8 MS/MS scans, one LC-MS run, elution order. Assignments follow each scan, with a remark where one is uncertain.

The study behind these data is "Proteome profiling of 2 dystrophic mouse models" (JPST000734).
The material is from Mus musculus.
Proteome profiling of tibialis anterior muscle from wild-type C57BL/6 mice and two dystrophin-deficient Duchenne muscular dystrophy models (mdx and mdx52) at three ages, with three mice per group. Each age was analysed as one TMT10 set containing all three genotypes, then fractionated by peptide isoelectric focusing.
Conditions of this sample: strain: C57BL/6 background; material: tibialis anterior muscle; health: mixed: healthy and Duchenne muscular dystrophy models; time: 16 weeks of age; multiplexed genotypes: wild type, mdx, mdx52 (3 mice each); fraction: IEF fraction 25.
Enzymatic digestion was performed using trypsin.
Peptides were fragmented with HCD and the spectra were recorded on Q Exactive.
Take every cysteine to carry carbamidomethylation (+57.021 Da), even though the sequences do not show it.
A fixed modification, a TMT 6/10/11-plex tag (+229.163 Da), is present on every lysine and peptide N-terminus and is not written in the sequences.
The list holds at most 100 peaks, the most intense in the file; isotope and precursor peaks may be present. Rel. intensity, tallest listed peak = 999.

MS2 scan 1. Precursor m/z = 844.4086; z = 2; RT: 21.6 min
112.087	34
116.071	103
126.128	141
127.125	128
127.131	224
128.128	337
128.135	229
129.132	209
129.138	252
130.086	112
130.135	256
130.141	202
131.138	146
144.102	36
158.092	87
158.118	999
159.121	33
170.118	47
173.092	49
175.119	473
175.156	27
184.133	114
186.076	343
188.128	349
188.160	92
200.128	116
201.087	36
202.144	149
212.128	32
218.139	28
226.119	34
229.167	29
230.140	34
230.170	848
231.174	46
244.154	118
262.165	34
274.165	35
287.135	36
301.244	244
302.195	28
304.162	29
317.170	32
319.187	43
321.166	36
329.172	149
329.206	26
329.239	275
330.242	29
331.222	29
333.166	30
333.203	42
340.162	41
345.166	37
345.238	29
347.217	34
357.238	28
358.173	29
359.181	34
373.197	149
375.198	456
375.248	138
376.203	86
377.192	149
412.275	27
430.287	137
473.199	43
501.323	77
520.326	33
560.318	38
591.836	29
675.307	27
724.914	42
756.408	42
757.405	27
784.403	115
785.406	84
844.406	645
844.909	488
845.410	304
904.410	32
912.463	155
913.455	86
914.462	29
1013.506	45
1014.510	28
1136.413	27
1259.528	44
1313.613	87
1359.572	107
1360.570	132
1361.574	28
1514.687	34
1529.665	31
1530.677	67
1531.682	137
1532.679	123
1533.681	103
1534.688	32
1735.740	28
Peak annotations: 112.087: imm(R-NH3), 126.128: reporter ion, 127.125: reporter ion, 127.131: reporter ion, 128.128: reporter ion, 128.135: reporter ion, 129.132: reporter ion, 129.138: reporter ion, 130.135: reporter ion, 130.141: reporter ion, 131.138: reporter ion, 158.092: y1-NH3+, 175.119: y1+, 230.170: intact tag, 231.174: intact tag M+1, 287.135: y2-NH3+, 301.244: a1+, 304.162: y2+, 329.239: b1+, 330.242: b1+ M+1, 358.173: y3-NH3+, 375.198: y3+, 376.203: y3+ M+1, 412.275: b2-H2O+, 430.287: b2+, 473.199: y4-NH3+, 501.323: b3+, 675.307: y6+, 756.408: a6+, 757.405: a6+ M+1, 784.403: b6+, 785.406: b6+ M+1, 844.406: prec++, 844.909: prec++ M+1, 845.410: prec++ M+2, 904.410: y8+, 912.463: b7+, 1013.506: b8+, 1014.510: b8+ M+1, 1313.613: b11+, 1359.572: y13+, 1360.570: y13+ M+1, 1361.574: y13+ M+2
Rank 1: VTAD(-h2o)GEQTGQDAER
Match confidence: more likely than not, 80%
Other candidates: VTADGE(-h2o)QTGQDAER (less likely, 5%)
These differ only in where the modification sits.
From protein: Laminin subunit alpha-2 (Lama2, Q60675); Position in protein: 1653-1666

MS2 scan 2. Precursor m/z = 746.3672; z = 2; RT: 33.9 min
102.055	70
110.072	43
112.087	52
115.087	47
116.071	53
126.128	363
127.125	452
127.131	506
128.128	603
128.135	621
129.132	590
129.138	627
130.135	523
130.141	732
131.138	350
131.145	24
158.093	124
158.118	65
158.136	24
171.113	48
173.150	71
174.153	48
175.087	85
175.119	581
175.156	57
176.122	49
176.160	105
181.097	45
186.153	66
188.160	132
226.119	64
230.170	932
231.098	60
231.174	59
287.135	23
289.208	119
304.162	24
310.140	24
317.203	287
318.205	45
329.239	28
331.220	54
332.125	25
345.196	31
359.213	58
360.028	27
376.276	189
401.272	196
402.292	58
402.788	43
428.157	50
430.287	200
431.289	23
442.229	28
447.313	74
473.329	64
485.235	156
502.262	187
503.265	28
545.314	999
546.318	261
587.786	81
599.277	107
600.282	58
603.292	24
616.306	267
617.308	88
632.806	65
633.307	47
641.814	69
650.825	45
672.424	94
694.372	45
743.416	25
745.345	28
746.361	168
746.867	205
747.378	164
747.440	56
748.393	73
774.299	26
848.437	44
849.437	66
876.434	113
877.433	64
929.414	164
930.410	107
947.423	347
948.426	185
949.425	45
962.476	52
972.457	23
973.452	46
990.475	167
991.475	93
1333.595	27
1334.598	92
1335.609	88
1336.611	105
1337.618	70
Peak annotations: 102.055: imm(E), 112.087: imm(R-NH3), 126.128: reporter ion, 127.125: reporter ion, 127.131: reporter ion, 128.128: reporter ion, 128.135: reporter ion, 129.132: reporter ion, 129.138: reporter ion, 130.135: reporter ion, 130.141: reporter ion, 131.138: reporter ion, 131.145: reporter ion, 158.093: y1-NH3+, 175.119: y1+, 176.122: y1+ M+1, 230.170: intact tag, 231.098: int. TE, 231.174: intact tag M+1, 287.135: y2-NH3+, 289.208: a1+, 304.162: y2+, 317.203: b1+, 318.205: b1+ M+1, 332.125: int. W(ox)E, 402.292: a2+, 430.287: b2+, 431.289: b2+ M+1, 485.235: y4-NH3+, 502.262: y4+, 503.265: y4+ M+1, 545.314: b3+, 546.318: b3+ M+1, 599.277: y5-NH3+, 600.282: y5-NH3+ M+1, 616.306: y5+, 617.308: y5+ M+1, 848.437: a5+, 876.434: b5+, 877.433: b5+ M+1, 929.414: y7-H2O+, 930.410: y7-H2O+ M+1, 947.423: y7+, 948.426: y7+ M+1, 949.425: y7+ M+2, 962.476: a6+, 972.457: b6-H2O+, 973.452: b6-NH3+, 990.475: b6+, 991.475: b6+ M+1
Rank 1: SLDW(ox)ENPTER
Match confidence: more likely than not, 75%

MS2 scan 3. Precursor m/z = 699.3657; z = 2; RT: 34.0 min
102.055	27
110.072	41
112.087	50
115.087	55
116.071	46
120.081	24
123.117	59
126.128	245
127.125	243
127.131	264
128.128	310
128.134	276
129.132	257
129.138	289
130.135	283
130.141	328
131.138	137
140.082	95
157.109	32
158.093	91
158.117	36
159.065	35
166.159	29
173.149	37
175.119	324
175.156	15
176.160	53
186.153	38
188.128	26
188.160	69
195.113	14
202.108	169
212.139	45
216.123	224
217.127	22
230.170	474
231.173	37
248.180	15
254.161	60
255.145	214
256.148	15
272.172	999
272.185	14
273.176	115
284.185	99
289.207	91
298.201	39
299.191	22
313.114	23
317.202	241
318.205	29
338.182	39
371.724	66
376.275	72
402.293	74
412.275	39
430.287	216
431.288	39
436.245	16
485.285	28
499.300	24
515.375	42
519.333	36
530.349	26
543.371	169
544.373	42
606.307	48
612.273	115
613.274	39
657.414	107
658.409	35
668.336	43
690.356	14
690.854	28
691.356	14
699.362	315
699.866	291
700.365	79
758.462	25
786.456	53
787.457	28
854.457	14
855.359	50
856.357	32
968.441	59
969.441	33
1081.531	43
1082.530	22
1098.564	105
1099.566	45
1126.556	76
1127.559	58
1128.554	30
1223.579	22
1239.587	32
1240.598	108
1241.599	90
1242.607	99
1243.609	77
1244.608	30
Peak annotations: 102.055: imm(E), 112.087: imm(R-NH3), 126.128: reporter ion, 127.125: reporter ion, 127.131: reporter ion, 128.128: reporter ion, 128.134: reporter ion, 129.132: reporter ion, 129.138: reporter ion, 130.135: reporter ion, 130.141: reporter ion, 131.138: reporter ion, 157.109: y1-H2O+, 158.093: y1-NH3+, 175.119: y1+, 230.170: intact tag, 231.173: intact tag M+1, 254.161: y2-H2O+, 255.145: y2-NH3+, 256.148: y2-NH3+ M+1, 272.172: y2+, 273.176: y2+ M+1, 289.207: a1+, 317.202: b1+, 318.205: b1+ M+1, 402.293: a2+, 412.275: b2-H2O+, 430.287: b2+, 431.288: b2+ M+1, 515.375: a3+, 543.371: b3+, 544.373: b3+ M+1, 612.273: y6+, 613.274: y6+ M+1, 657.414: b4+, 690.356: prec-H2O++, 690.854: prec-NH3++, 691.356: prec-NH3++ M+1, 699.362: prec++, 699.866: prec++ M+1, 700.365: prec++ M+2, 758.462: a5+, 786.456: b5+, 787.457: b5+ M+1, 855.359: y8+, 856.357: y8+ M+1, 968.441: y9+, 969.441: y9+ M+1, 1081.531: y10+, 1082.530: y10+ M+1, 1098.564: a9+, 1099.566: a9+ M+1, 1126.556: b9+, 1127.559: b9+ M+1, 1128.554: b9+ M+2
Rank 1: SLLNEGD(-h2o)GEPR
Match confidence: more likely than not, 80%
Other candidates: SLLNEGDGE(-h2o)PR (less likely, 10%)
These differ only in where the modification sits.
From protein: Damage-control phosphatase ARMT1 (Armt1, A6H630); Position in protein: 97-107

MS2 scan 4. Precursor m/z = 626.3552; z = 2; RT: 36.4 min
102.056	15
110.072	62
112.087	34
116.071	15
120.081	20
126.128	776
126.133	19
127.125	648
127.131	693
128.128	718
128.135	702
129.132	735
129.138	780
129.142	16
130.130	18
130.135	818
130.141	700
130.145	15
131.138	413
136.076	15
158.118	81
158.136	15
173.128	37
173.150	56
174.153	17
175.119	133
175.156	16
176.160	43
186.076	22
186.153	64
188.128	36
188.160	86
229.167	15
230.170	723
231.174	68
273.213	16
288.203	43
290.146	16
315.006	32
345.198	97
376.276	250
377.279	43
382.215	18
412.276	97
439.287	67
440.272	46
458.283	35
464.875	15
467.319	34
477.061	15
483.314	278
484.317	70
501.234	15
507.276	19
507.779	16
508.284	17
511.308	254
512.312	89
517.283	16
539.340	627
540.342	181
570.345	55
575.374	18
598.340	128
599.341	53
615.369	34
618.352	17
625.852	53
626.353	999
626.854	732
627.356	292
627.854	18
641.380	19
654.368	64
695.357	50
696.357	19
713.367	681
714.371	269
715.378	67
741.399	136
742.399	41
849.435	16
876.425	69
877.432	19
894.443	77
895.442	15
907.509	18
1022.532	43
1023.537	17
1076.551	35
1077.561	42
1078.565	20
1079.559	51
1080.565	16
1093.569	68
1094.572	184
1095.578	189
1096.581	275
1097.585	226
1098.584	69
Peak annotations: -
Rank 1: unidentified

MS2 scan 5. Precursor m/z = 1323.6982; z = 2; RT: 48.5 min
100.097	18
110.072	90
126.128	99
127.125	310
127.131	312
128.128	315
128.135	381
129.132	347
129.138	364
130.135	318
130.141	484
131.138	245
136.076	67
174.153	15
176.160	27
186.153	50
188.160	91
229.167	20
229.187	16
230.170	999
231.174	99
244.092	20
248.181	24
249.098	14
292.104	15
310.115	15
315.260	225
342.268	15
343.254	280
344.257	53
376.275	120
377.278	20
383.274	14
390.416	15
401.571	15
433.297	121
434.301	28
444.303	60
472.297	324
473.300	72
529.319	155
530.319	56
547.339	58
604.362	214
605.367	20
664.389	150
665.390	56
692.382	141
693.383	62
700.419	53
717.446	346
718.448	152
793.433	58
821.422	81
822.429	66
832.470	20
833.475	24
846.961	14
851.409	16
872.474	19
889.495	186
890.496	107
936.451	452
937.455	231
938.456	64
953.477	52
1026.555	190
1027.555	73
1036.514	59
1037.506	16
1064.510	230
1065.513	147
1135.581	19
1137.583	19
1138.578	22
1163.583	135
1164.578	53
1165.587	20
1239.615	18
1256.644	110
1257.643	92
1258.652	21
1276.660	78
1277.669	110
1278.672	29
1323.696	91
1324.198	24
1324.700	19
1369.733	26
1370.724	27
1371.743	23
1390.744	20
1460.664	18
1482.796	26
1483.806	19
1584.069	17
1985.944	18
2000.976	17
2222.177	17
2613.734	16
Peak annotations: 110.072: imm(H), 126.128: reporter ion, 127.125: reporter ion, 127.131: reporter ion, 128.128: reporter ion, 128.135: reporter ion, 129.132: reporter ion, 129.138: reporter ion, 130.135: reporter ion, 130.141: reporter ion, 131.138: reporter ion, 136.076: imm(Y), 230.170: intact tag, 231.174: intact tag M+1, 244.092: int. DQ, 310.115: int. HGD, 315.260: a1+, 343.254: b1+, 344.257: b1+ M+1, 376.275: y1+, 377.278: y1+ M+1, 433.297: y2+, 434.301: y2+ M+1, 444.303: a2+, 472.297: b2+, 473.300: b2+ M+1, 529.319: b3+, 530.319: b3+ M+1, 547.339: y3+, 604.362: y4+, 605.367: y4+ M+1, 664.389: a4+, 665.390: a4+ M+1, 692.382: b4+, 693.383: b4+ M+1, 700.419: y5-NH3+, 717.446: y5+, 718.448: y5+ M+1, 793.433: a5+, 821.422: b5+, 822.429: b5+ M+1, 832.470: y6+, 833.475: y6+ M+1, 846.961: y14-NH3++, 872.474: y7-NH3+, 889.495: y7+, 890.496: y7+ M+1, 936.451: b6+, 937.455: b6+ M+1, 938.456: b6+ M+2, 1026.555: y8+, 1027.555: y8+ M+1, 1036.514: a7+, 1064.510: b7+, 1065.513: b7+ M+1, 1135.581: a8+, 1137.583: y9-H2O+, 1138.578: y9-NH3+, 1163.583: b8+, 1164.578: b8+ M+1, 1165.587: b8+ M+2, 1239.615: y10-NH3+, 1256.644: y10+, 1257.643: y10+ M+1, 1258.652: y10+ M+2, 1276.660: b9+, 1277.669: b9+ M+1, 1278.672: b9+ M+2, 1369.733: y11+
Rank 1: IEGYEDQVLITEHGDLGNGK picked at isotope +1
Match confidence: almost certain, 99%
From protein: F-actin-capping protein subunit alpha-2 (Capza2, P47754); Position in protein: 67-86

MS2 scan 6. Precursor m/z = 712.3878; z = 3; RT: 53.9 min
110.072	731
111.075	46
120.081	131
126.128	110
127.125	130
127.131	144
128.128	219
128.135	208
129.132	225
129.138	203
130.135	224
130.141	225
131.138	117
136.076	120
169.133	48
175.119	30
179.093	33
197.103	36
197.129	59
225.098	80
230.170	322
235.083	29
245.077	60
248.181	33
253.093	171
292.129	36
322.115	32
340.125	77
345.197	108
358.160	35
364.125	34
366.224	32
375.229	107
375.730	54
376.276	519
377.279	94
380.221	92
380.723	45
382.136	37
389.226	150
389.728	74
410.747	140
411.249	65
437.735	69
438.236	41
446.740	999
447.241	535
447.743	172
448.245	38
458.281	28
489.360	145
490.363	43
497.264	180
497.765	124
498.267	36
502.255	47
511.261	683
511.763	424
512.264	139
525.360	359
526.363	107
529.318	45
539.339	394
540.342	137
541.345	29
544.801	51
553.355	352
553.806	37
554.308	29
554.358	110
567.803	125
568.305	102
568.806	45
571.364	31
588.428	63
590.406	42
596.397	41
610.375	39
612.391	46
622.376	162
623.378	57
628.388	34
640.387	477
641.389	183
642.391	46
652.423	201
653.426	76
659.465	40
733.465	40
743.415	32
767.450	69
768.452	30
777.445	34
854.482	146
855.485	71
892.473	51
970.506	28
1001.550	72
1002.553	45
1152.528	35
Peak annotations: 110.072: imm(H), 111.075: imm(H) M+1, 120.081: imm(F), 126.128: reporter ion, 127.125: reporter ion, 127.131: reporter ion, 128.128: reporter ion, 128.135: reporter ion, 129.132: reporter ion, 129.138: reporter ion, 130.135: reporter ion, 130.141: reporter ion, 131.138: reporter ion, 136.076: imm(Y), 225.098: int. HD-CO, 230.170: intact tag, 245.077: int. DE, 253.093: int. HD, 322.115: int. S(-h2o)HD, 345.197: b1+, 358.160: int. DEL, 364.125: int. HDE-H2O, 376.276: y1+, 377.279: y1+ M+1, 380.221: b5-H2O++, 380.723: b5-H2O++ M+1, 382.136: int. HDE, 389.226: b5++, 389.728: b5++ M+1, 437.735: b6-H2O++, 438.236: b6-H2O++ M+1, 446.740: b6++, 447.241: b6++ M+1, 447.743: b6++ M+2, 448.245: b6++ M+3, 458.281: b2+, 502.255: b7-H2O++, 511.261: b7++, 511.763: b7++ M+1, 512.264: b7++ M+2, 539.339: y2+, 540.342: y2+ M+1, 541.345: y2+ M+2, 553.355: b3-H2O+, 554.358: b3-H2O+ M+1, 567.803: b8++, 568.305: b8++ M+1, 568.806: b8++ M+2, 571.364: b3+, 612.391: a4+, 622.376: b4-H2O+, 623.378: b4-H2O+ M+1, 640.387: b4+, 641.389: b4+ M+1, 642.391: b4+ M+2, 652.423: y3+, 653.426: y3+ M+1, 767.450: y4+, 768.452: y4+ M+1, 777.445: b5+, 854.482: y5+, 855.485: y5+ M+1, 892.473: b6+, 1001.550: y6+, 1002.553: y6+ M+1
Rank 1: DLIS(-h2o)HDELFSDIYK
Match confidence: more likely than not, 65%

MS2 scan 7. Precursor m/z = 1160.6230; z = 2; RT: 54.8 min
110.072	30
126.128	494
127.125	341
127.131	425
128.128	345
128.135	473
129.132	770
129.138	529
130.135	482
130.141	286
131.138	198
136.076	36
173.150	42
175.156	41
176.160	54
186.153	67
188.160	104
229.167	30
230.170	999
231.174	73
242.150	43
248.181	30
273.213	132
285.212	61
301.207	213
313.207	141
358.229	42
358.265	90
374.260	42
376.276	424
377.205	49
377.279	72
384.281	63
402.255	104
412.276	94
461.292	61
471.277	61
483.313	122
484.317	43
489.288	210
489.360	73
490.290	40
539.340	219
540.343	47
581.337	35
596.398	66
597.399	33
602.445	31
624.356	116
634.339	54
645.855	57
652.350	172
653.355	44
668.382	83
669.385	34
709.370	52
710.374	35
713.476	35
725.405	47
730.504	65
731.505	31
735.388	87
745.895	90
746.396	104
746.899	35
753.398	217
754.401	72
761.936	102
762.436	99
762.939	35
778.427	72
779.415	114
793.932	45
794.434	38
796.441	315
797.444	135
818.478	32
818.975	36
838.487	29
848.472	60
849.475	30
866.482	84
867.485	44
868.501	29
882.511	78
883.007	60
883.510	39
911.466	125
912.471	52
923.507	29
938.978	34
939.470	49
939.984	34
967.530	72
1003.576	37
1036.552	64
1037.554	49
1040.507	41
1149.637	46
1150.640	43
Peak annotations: 126.128: reporter ion, 127.125: reporter ion, 127.131: reporter ion, 128.128: reporter ion, 128.135: reporter ion, 129.132: reporter ion, 129.138: reporter ion, 130.135: reporter ion, 130.141: reporter ion, 131.138: reporter ion, 136.076: imm(Y), 230.170: intact tag, 231.174: intact tag M+1, 273.213: a1+, 301.207: b1+, 358.265: y1-H2O+, 374.260: a2+, 376.276: y1+, 377.279: y1+ M+1, 402.255: b2+, 461.292: a3+, 471.277: b3-H2O+, 489.288: b3+, 490.290: b3+ M+1, 539.340: y2+, 540.343: y2+ M+1, 624.356: a4+, 634.339: b4-H2O+, 652.350: b4+, 653.355: b4+ M+1, 668.382: y3+, 669.385: y3+ M+1, 725.405: a5+, 735.388: b5-H2O+, 753.398: b5+, 754.401: b5+ M+1, 778.427: y4-H2O+, 779.415: y4-NH3+, 796.441: y4+, 797.444: y4+ M+1, 838.487: a6+, 848.472: b6-H2O+, 849.475: b6-H2O+ M+1, 866.482: b6+, 867.485: b6+ M+1, 911.466: y5+, 912.471: y5+ M+1, 967.530: b7+, 1036.552: b8-H2O+, 1037.554: b8-H2O+ M+1, 1040.507: y6+, 1149.637: b9-H2O+, 1150.640: b9-H2O+ M+1
Rank 1: ATSYTITSLIEN(deam)QEYK
Match confidence: almost certain, 99%
From protein: Titin (Ttn, A2ASS6); Position in protein: 23602-23617

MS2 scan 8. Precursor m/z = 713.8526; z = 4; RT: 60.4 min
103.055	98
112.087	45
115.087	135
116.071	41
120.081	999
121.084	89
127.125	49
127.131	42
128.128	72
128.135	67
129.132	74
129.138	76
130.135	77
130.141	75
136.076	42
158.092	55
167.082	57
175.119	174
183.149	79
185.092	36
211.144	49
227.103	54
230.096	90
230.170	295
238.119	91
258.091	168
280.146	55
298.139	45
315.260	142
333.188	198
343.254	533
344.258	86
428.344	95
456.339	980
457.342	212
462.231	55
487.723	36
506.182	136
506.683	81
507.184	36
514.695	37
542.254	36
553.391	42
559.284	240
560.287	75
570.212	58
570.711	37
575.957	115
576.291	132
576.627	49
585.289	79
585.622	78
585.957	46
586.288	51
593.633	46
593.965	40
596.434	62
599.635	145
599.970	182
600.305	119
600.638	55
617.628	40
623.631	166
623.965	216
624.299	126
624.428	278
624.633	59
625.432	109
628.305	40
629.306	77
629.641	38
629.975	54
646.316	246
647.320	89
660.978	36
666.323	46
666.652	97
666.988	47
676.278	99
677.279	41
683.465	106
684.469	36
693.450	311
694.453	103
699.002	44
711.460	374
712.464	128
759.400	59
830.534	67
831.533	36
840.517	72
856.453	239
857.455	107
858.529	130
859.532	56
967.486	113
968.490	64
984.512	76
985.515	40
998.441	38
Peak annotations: 112.087: imm(R-NH3), 120.081: imm(F), 121.084: imm(F) M+1, 127.125: reporter ion, 127.131: reporter ion, 128.128: reporter ion, 128.135: reporter ion, 129.132: reporter ion, 129.138: reporter ion, 130.135: reporter ion, 130.141: reporter ion, 158.092: y1-NH3+, 167.082: int. SP-H2O, 175.119: y1+, 183.149: int. LP-CO, 185.092: int. SP, 211.144: int. LP, 227.103: int. PE, 230.096: int. PC-CO, 230.170: intact tag, 258.091: int. PC, 280.146: y5++, 298.139: int. PEA, 315.260: a1+, 333.188: y3+, 343.254: b1+, 344.258: b1+ M+1, 428.344: a2+, 456.339: b2+, 457.342: b2+ M+1, 462.231: y4+, 542.254: y5-NH3+, 553.391: b3+, 559.284: y5+, 560.287: y5+ M+1, 596.434: a4+, 624.428: b4+, 625.432: b4+ M+1, 628.305: y6-H2O+, 646.316: y6+, 647.320: y6+ M+1, 683.465: a5+, 684.469: a5+ M+1, 693.450: b5-H2O+, 694.453: b5-H2O+ M+1, 711.460: b5+, 712.464: b5+ M+1, 759.400: y7+, 830.534: a6+, 831.533: a6+ M+1, 840.517: b6-H2O+, 856.453: y8+, 857.455: y8+ M+1, 858.529: b6+, 859.532: b6+ M+1, 967.486: y9-NH3+, 968.490: y9-NH3+ M+1, 984.512: y9+, 985.515: y9+ M+1
Rank 1: LLPASFPCIFGPGEDQPLSPEASR with a potassium ion in place of a proton (+37.956 Da) (unlocalised)
Match confidence: highly likely, 90%
From protein: 5-oxoprolinase (Oplah, Q8K010); Position in protein: 401-424